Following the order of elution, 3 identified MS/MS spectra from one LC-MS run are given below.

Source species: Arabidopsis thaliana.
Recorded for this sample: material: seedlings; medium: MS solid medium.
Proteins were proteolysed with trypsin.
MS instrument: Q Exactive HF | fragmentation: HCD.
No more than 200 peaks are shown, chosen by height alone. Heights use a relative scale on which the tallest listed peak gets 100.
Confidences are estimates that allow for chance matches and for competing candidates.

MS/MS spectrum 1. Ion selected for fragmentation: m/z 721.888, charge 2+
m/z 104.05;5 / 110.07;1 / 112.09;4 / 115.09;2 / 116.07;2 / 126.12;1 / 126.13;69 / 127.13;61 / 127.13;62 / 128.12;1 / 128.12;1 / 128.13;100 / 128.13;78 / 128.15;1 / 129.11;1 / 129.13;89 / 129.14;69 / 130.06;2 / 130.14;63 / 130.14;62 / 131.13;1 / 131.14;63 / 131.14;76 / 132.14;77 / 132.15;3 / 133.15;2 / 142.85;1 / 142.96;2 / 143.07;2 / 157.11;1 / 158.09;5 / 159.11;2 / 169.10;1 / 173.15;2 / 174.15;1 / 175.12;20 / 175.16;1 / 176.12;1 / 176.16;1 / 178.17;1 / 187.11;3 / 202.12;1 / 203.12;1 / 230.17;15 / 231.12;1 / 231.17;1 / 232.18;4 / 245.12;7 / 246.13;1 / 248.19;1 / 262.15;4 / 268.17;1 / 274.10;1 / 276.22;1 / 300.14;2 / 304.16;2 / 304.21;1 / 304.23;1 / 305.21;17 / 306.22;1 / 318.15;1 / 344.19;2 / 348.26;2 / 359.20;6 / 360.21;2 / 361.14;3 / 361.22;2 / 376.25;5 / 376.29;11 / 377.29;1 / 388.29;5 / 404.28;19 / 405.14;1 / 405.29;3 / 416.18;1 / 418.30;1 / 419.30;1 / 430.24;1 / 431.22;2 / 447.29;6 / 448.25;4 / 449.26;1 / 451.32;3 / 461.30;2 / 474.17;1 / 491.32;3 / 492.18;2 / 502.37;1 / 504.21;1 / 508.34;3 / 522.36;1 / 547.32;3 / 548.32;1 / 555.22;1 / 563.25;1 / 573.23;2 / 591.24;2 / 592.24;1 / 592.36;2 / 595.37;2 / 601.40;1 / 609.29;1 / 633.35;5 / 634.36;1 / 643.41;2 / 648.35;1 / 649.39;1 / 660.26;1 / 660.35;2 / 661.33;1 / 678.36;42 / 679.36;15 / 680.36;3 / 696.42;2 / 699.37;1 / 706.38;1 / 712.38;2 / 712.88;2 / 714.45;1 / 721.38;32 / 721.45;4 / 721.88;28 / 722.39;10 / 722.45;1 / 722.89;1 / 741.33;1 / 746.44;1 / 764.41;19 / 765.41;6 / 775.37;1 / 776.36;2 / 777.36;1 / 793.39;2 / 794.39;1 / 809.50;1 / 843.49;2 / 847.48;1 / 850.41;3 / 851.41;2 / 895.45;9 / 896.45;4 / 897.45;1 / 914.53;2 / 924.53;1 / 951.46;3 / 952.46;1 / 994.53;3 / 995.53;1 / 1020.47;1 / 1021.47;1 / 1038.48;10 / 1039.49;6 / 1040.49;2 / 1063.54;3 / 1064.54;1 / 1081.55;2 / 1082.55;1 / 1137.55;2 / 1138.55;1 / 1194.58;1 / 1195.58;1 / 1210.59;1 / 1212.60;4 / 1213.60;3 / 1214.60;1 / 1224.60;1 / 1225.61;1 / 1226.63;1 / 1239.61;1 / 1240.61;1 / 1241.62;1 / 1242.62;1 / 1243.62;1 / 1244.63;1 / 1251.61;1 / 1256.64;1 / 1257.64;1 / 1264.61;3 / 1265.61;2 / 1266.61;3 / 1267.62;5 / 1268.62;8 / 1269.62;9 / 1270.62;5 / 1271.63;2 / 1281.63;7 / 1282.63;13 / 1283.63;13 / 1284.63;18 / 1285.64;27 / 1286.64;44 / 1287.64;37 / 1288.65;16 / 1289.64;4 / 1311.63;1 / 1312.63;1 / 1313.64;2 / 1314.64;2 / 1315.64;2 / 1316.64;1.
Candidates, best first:
1. (+304.21)-VSTGDMVSVSR with an M+1 precursor (0.99)
Fragment annotation: M immonium = 104.05 | R-NH3 immonium = 112.09 | reporter ion = 126.12 | reporter ion = 126.13 | reporter ion = 127.13 | reporter ion = 127.13 | reporter ion = 128.12 | reporter ion = 128.13 | reporter ion = 128.13 | R immonium = 129.11 | reporter ion = 129.13 | reporter ion = 129.14 | reporter ion = 130.14 | reporter ion = 130.14 | reporter ion = 131.13 | reporter ion = 131.14 | reporter ion = 131.14 | reporter ion = 132.14 | reporter ion = 132.15 | reporter ion = 133.15 | y1-H2O = 157.11 | y1-NH3 = 158.09 | y1 = 175.12 | y1 M+1 = 176.12 | y2-NH3 = 245.12 | y2-NH3 M+1 = 246.13 | y2 = 262.15 | internal TGD = 274.10 | internal MVS-H2O = 300.14 | tag ion = 305.21 | tag ion M+1 = 306.22 | internal MVS = 318.15 | y3-NH3 = 344.19 | internal STGD = 361.14 | y3 = 361.22 | a1 = 376.29 | a1 M+1 = 377.29 | b1 = 404.28 | internal TGDM = 405.14 | b1 M+1 = 405.29 | y4-H2O = 430.24 | y4-NH3 = 431.22 | y4 = 448.25 | y4 M+1 = 449.26 | b2 = 491.32 | y5 = 547.32 | y5 M+1 = 548.32 | b3 = 592.36 | b4 = 649.39 | y6-H2O = 660.35 | y6-NH3 = 661.33 | y6 = 678.36 | y6 M+1 = 679.36 | y6 M+2 = 680.36 | precursor-H2O++ = 712.38 | precursor-NH3++ = 712.88 | precursor++ = 721.38 | precursor++ M+1 = 721.88 | precursor++ M+2 = 722.39 | precursor++ M+3 = 722.89 | b5 = 764.41 | b5 M+1 = 765.41 | y7-H2O = 775.37 | y7-NH3 = 776.36 | y7-NH3 M+1 = 777.36 | y7 = 793.39 | y7 M+1 = 794.39 | y8 = 850.41 | y8 M+1 = 851.41 | b6 = 895.45 | b6 M+1 = 896.45 | b6 M+2 = 897.45 | y9 = 951.46 | y9 M+1 = 952.46 | b7 = 994.53 | b7 M+1 = 995.53 | y10-H2O = 1020.47 | y10-H2O M+1 = 1021.47 | y10 = 1038.48 | y10 M+1 = 1039.49 | y10 M+2 = 1040.49 | b8-H2O = 1063.54 | b8-H2O M+1 = 1064.54 | b8 = 1081.55 | b8 M+1 = 1082.55

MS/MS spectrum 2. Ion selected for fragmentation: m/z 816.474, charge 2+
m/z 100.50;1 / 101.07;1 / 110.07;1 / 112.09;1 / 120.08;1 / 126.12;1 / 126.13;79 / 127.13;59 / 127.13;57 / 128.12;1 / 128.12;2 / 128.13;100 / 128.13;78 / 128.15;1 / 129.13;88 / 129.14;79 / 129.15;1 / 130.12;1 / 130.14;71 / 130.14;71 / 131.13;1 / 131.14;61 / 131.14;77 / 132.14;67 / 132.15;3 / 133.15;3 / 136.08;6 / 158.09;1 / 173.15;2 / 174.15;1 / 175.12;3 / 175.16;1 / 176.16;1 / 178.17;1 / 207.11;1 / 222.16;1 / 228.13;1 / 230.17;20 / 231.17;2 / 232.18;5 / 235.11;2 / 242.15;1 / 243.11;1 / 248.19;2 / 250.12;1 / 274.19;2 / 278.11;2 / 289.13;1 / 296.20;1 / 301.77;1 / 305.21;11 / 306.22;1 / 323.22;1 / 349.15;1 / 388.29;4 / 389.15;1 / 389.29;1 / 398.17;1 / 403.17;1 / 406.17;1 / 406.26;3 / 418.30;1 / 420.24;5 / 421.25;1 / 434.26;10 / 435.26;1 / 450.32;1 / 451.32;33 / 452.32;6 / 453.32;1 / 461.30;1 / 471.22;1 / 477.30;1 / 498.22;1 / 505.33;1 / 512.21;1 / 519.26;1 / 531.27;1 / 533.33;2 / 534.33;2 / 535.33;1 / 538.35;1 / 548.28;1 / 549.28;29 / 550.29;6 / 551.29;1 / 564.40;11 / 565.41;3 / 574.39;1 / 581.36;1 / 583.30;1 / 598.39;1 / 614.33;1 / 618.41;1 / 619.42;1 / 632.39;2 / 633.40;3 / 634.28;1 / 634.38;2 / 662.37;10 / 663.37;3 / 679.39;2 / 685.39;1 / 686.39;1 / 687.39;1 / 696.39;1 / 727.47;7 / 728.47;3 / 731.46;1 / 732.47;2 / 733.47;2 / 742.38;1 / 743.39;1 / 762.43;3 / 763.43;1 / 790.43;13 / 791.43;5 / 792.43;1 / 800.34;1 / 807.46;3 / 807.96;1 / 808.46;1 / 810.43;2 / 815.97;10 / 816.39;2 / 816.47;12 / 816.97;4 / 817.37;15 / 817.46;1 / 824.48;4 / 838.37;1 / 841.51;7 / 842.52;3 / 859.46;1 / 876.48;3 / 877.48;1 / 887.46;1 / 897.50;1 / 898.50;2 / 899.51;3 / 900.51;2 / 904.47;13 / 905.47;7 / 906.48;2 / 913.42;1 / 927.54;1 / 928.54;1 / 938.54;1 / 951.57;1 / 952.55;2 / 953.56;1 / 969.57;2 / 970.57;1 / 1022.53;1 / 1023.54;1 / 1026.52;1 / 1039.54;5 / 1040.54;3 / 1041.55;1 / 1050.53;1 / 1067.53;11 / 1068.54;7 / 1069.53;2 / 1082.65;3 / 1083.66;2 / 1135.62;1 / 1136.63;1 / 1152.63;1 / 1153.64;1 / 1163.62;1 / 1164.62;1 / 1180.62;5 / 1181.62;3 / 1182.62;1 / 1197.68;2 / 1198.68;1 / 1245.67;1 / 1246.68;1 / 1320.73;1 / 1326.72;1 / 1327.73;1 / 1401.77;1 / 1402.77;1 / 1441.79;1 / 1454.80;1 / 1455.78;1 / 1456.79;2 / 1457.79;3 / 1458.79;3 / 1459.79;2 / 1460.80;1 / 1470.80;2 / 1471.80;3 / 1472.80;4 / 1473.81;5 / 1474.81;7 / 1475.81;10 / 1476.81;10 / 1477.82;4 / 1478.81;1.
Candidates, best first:
1. (+304.21)-EDLQNYIK(+304.21) with an M+1 precursor (0.99)
Fragment annotation: Q immonium = 101.07 | reporter ion = 126.12 | reporter ion = 126.13 | reporter ion = 127.13 | reporter ion = 127.13 | reporter ion = 128.12 | reporter ion = 128.13 | reporter ion = 128.13 | reporter ion = 129.13 | reporter ion = 129.14 | reporter ion = 130.14 | reporter ion = 130.14 | reporter ion = 131.13 | reporter ion = 131.14 | reporter ion = 131.14 | reporter ion = 132.14 | reporter ion = 132.15 | reporter ion = 133.15 | Y immonium = 136.08 | internal LQ = 242.15 | internal QN = 243.11 | internal NY-CO = 250.12 | internal NY = 278.11 | tag ion = 305.21 | tag ion M+1 = 306.22 | internal QNY = 406.17 | a1 = 406.26 | b1 = 434.26 | b1 M+1 = 435.26 | y1 = 451.32 | y1 M+1 = 452.32 | y1 M+2 = 453.32 | internal DLQN = 471.22 | internal LQNY = 519.26 | b2-H2O = 531.27 | b2 = 549.28 | b2 M+1 = 550.29 | b2 M+2 = 551.29 | y2 = 564.40 | y2 M+1 = 565.41 | a3 = 634.38 | b3 = 662.37 | b3 M+1 = 663.37 | y3 = 727.47 | y3 M+1 = 728.47 | a4 = 762.43 | a4 M+1 = 763.43 | b4 = 790.43 | b4 M+1 = 791.43 | b4 M+2 = 792.43 | precursor-NH3++ = 807.46 | precursor-NH3++ M+1 = 807.96 | precursor-NH3++ M+2 = 808.46 | precursor++ = 815.97 | precursor++ M+1 = 816.47 | precursor++ M+2 = 816.97 | y4-NH3 = 824.48 | y4 = 841.51 | y4 M+1 = 842.52 | a5 = 876.48 | a5 M+1 = 877.48 | b5 = 904.47 | b5 M+1 = 905.47 | b5 M+2 = 906.48 | y5-NH3 = 952.55 | y5 = 969.57 | y5 M+1 = 970.57 | a6 = 1039.54 | a6 M+1 = 1040.54 | a6 M+2 = 1041.55 | b6 = 1067.53 | b6 M+1 = 1068.54 | b6 M+2 = 1069.53 | y6 = 1082.65 | y6 M+1 = 1083.66 | a7 = 1152.63 | b7 = 1180.62 | b7 M+1 = 1181.62 | b7 M+2 = 1182.62 | y7 = 1197.68 | y7 M+1 = 1198.68

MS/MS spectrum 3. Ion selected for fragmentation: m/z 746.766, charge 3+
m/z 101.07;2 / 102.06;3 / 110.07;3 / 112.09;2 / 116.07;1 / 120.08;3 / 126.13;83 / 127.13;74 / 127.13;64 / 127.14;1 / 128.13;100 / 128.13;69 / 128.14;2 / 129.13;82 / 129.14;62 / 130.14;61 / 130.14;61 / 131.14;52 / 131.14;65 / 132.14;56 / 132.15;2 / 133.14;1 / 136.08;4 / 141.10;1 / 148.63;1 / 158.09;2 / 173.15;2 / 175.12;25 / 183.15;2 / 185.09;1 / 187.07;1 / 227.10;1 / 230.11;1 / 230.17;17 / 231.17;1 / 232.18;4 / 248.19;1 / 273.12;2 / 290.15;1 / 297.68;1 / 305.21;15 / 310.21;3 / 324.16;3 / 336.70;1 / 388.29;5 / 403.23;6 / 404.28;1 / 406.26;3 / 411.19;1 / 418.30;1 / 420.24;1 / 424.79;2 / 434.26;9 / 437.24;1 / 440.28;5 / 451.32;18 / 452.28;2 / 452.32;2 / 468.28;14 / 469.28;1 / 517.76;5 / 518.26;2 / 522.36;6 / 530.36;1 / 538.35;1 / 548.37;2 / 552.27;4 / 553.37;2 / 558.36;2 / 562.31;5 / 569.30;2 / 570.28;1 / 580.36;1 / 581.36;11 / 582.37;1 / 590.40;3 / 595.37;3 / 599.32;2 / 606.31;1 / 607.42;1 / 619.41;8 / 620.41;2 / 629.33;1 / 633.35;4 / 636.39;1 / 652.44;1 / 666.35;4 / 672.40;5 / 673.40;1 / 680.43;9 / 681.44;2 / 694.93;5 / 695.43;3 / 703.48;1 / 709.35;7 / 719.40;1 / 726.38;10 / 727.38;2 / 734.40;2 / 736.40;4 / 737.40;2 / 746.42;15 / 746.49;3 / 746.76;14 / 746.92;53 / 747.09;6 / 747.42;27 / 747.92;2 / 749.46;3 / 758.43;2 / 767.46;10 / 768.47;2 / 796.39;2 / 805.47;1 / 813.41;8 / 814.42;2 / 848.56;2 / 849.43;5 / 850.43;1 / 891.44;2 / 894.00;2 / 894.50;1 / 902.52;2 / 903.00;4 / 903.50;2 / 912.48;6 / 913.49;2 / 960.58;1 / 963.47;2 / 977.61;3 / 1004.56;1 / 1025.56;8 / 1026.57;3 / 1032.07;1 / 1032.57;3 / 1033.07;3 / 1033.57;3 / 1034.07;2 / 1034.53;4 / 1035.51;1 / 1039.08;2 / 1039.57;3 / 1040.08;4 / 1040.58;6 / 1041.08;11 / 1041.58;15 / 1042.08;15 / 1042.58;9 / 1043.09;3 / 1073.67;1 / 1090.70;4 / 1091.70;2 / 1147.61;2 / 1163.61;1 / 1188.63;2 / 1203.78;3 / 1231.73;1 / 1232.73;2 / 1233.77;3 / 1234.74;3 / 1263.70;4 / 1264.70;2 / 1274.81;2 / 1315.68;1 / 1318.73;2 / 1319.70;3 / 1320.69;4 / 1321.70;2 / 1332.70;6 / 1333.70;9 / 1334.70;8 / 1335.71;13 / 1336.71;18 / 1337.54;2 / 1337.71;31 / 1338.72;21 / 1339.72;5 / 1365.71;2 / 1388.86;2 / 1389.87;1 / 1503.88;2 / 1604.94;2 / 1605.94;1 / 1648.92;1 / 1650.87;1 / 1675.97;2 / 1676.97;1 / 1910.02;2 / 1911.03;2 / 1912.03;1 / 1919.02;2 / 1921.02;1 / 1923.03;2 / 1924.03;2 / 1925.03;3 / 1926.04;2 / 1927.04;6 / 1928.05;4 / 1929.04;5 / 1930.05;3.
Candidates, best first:
1. (+304.21)-EQATDNAILEQIRK(+304.21) with an M+1 precursor (0.99)
Fragment annotation: Q immonium = 101.07 | E immonium = 102.06 | R-NH3 immonium = 112.09 | reporter ion = 126.13 | reporter ion = 127.13 | reporter ion = 127.13 | reporter ion = 127.14 | reporter ion = 128.13 | reporter ion = 128.13 | reporter ion = 128.14 | reporter ion = 129.13 | reporter ion = 129.14 | reporter ion = 130.14 | reporter ion = 130.14 | reporter ion = 131.14 | reporter ion = 131.14 | reporter ion = 132.14 | reporter ion = 132.15 | reporter ion = 133.14 | tag ion = 305.21 | a1 = 406.26 | y4++ = 424.79 | b1 = 434.26 | y1 = 451.32 | y1 M+1 = 452.32 | b2 = 562.31 | y2-NH3 = 590.40 | y2 = 607.42 | b3 = 633.35 | y9++ = 694.93 | y9++ M+1 = 695.43 | y3-NH3 = 703.48 | b4 = 734.40 | y4 = 848.56 | b5 = 849.43 | b5 M+1 = 850.43 | y13++ = 902.52 | y5-NH3 = 960.58 | b6 = 963.47 | y5 = 977.61 | y6-NH3 = 1073.67 | y6 = 1090.70 | y6 M+1 = 1091.70 | y7 = 1203.78 | y8 = 1274.81 | y9 = 1388.86 | y9 M+1 = 1389.87 | y10 = 1503.88 | y11 = 1604.94 | y11 M+1 = 1605.94 | y12 = 1675.97 | y12 M+1 = 1676.97